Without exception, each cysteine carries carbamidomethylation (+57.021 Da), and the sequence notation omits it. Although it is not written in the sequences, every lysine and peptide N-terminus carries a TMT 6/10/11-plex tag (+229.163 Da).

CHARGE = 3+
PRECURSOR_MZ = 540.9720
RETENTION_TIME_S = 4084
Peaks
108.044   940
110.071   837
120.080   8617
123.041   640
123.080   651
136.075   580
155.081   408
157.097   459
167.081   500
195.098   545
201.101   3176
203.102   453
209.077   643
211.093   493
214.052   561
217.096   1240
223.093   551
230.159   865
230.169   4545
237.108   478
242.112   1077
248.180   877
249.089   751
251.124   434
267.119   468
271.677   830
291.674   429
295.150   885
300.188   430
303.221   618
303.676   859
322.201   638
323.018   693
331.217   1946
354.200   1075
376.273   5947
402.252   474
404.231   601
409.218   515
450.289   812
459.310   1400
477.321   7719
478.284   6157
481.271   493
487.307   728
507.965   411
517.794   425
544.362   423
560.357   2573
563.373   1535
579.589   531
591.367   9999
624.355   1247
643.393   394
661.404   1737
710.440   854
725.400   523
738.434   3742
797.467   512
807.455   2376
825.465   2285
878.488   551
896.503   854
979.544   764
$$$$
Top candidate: TFLFSATM(+15.99)TK (0.99)
Modifications: oxidation on M8 | Calculated mass: 1619.8999 Da | Intensity explained: 74% | Protein match: Probable ATP-dependent RNA helicase DDX47 (Ddx47, Q9CWX9) | Protein positions: 201-210 | Protein's organism: Mus musculus | Observed mass: 1619.894 Da | Stretches of unproven order: none
Peaks accounted for:
591.37: b3
120.08: imm F
477.32: y2
478.28: b2
376.27: y1
230.17: cleaved tag
738.43: b4
560.36: y3-CH4SO
807.46: b5-H2O
825.47: b5
331.22: b1
661.40: y4-CH4SO
563.37: a3
459.31: y2-H2O
624.36: y3
354.20: y4-H2O++
230.16: y2-H2O++
303.68: y3-H2O++
710.44: a4
896.50: b6
450.29: a2
979.54: b7-H2O
249.09: internal-TM(+15.99)
303.22: a1
878.49: b6-H2O
725.40: y4
797.47: a5

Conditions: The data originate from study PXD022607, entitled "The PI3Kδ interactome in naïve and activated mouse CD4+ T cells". Organism of origin: Mus musculus. Experimental condition: material: CD4+ T cell blasts; extract: streptavidin affinity purification; mixed: p110δ-AviTag vs control pull-down, unstimulated vs TCR-stimulated. The protein sample was treated with trypsin for digestion. Setup: Q Exactive Plus, HCD.